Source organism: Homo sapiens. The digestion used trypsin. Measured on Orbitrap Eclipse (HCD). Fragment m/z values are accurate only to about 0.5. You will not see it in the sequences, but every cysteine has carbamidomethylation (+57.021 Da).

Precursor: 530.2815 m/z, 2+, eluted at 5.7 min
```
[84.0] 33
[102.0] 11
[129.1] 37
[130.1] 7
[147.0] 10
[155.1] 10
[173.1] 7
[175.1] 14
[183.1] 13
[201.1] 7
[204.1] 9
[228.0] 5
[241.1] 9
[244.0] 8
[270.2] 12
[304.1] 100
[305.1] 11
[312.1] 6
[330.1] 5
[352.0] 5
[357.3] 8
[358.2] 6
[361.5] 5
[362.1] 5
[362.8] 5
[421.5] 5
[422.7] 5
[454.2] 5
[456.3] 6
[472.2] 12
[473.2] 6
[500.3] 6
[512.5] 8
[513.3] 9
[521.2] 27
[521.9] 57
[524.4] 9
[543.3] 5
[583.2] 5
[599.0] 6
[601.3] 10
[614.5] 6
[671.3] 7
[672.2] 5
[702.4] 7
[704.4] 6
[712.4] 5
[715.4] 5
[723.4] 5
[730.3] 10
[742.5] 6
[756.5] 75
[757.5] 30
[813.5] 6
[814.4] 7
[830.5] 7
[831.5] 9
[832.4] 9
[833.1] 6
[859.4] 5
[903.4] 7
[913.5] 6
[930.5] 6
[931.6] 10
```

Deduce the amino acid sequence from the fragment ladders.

Precursor at m/z 530.2815 and 2+, hence neutral mass 1058.548 Da.

The y-ion series, read from the C-terminus, with a start of 19.018 (water plus a proton):
y1 175.1: +156.1 = R
y2 304.1: +129.0 = E
y ion 832.4: +528.3 = a gap of unknown composition
y ion 903.4: +71.0 = A
Taking the last y ion from MH+ leaves 156.2 = R

b ladder, read from the N-terminal end, beginning with a proton (1.007):
b ion 357.3: +356.3 = a gap of unknown composition
b ion 456.3: +99.0 = V
b ion 513.3: +57.0 = G
b ion 756.5: +243.2 = a gap consistent with D + K/Q, or E + N, or G + W, or R + S
The gap from the last b ion to the whole peptide (MH+, less water) is 285.0, which corresponds to a gap consistent with E + R, or V + W

b 357.3 plus y 832.4 differs from the neutral mass plus two protons by 129.1 = E

From these steps alone: RAEVG[243.2]ER.

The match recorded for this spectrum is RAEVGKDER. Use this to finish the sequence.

KD accounts for the 243.2 gap (calc. 243.122).
The peptide's calculated mass is 1058.547 Da.

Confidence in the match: 99%
Peak identities: 129.1: a1, 175.1: y1, 304.1: y2, 357.3: b3, 456.3: b4, 513.3: b5, 521.2: parent-18^2, 756.5: b7, 757.5: b7 isotope, 814.4: y7-18, 832.4: y7, 903.4: y8